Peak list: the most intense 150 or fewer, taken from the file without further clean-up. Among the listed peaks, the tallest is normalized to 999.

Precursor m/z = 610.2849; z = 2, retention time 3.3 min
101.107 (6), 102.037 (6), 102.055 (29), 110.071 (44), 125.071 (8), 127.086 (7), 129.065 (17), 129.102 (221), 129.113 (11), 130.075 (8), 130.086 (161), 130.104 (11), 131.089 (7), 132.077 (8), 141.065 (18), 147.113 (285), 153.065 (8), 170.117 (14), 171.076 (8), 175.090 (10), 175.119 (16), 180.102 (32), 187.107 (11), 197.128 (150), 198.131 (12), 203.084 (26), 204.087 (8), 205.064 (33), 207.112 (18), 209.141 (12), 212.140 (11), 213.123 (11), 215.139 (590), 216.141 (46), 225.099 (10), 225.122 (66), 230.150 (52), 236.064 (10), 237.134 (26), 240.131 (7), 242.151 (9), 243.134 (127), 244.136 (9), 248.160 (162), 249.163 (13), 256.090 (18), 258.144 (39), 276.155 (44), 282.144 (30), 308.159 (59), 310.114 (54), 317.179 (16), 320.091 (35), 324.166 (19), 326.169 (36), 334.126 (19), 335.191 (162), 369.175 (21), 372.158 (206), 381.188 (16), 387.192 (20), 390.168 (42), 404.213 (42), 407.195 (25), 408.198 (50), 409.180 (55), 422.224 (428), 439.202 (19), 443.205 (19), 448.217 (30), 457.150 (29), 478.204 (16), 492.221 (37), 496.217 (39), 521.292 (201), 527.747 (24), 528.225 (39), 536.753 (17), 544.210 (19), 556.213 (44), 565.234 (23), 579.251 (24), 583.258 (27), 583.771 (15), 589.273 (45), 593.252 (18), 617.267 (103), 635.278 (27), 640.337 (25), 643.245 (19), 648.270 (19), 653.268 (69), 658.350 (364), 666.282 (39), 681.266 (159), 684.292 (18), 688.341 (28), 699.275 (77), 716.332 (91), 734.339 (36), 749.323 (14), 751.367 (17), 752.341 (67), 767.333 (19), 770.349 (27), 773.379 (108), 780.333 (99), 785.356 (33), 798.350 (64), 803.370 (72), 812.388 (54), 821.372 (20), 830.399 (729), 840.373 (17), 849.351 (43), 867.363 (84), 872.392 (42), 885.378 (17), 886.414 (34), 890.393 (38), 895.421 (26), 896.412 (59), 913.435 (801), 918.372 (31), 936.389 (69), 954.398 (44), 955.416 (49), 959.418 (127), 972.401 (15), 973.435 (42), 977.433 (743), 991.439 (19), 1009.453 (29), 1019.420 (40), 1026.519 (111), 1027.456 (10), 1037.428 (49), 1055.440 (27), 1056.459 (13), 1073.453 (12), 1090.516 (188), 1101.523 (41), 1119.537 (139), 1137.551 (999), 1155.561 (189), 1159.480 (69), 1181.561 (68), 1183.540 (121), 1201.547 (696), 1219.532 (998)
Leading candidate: ELM(ox)GDHVSSTK
Reliability: 0.99
Also possible: none found
Modifications: oxidation on M3; Calculated mass: 1218.5551 Da; Error: +0.2 ppm; Matched intensity: 56%; Cleavages seen: 10 of 10; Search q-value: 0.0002; Observed mass: 1218.555 Da
Identified fragments:
| m/z | ion |
|---|---|
| 101.107 | K immonium |
| 102.055 | a1 |
| 110.071 | H immonium |
| 129.102 | y1-H2O |
| 130.086 | y1-NH3 |
| 131.089 | y1-NH3+i |
| 147.113 | y1 |
| 187.107 | VS internal |
| 205.064 | M(ox)G internal |
| 209.141 | HV-CO internal |
| 215.139 | a2 |
| 216.141 | a2+i |
| 225.122 | b2-H2O |
| 230.150 | y2-H2O |
| 237.134 | HV internal |
| 243.134 | b2 |
| 244.136 | b2+i |
| 248.160 | y2 |
| 249.163 | y2+i |
| 310.114 | GDH internal |
| 317.179 | y3-H2O |
| 320.091 | M(ox)GD internal |
| 324.166 | HVS internal |
| 326.169 | b3-CH4SO |
| 335.191 | y3 |
| 372.158 | b3-H2O |
| 387.192 | y7^2 |
| 390.168 | b3 |
| 404.213 | y4-H2O |
| 409.180 | GDHV internal |
| 422.224 | y4 |
| 457.150 | M(ox)GDH internal |
| 521.292 | y5 |
| 528.225 | b10-H2O^2 |
| 536.753 | y10-H2O^2 |
| 544.210 | b5-H2O |
| 635.278 | b6-CH4SO |
| 640.337 | y6-H2O |
| 658.350 | y6 |
| 681.266 | b6-H2O |
| 699.275 | b6 |
| 770.349 | a7 |
| 773.379 | y7 |
| 780.333 | b7-H2O |
| 798.350 | b7 |
| 812.388 | y8-H2O |
| 821.372 | b8-CH4SO |
| 830.399 | y8 |
| 867.363 | b8-H2O |
| 885.378 | b8 |
| 913.435 | y9-CH4SO |
| 954.398 | b9-H2O |
| 959.418 | y9-H2O |
| 972.401 | b9 |
| 977.433 | y9 |
| 1009.453 | b10-CH4SO |
| 1026.519 | y10-CH4SO |
| 1055.440 | b10-H2O |
| 1073.453 | b10 |
| 1090.516 | y10 |

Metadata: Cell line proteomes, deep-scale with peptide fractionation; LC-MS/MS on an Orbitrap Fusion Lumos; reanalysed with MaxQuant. enzyme=trypsin. Analysis was carried out on Orbitrap Fusion Lumos.